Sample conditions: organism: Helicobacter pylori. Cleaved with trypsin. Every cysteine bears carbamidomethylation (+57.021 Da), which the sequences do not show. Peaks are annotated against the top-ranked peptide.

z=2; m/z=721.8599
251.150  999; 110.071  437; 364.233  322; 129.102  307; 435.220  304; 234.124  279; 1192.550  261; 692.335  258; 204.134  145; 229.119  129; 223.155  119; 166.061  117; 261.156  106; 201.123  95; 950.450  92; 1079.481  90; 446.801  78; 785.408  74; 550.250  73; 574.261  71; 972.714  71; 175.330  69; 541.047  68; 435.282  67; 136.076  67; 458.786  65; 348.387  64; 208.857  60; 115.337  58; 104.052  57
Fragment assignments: 110.071 immonium H, 129.102 y1-H2O, 201.123 internal LS, 223.155 a2, 251.150 b2, 261.156 y2, 364.233 b3, 435.220 y4, 550.250 y5, 950.450 y9, 1079.481 y10, 1192.550 y11
Plausible peptides:
- LHIEALSEN[Deamidated]SSNK (prob. 98%)
Molecular formula: C60H99N17O24 | Theoretical neutral mass: 1441.7049 Da | Precursor mass error: +0.2 ppm | Matched intensity: 64%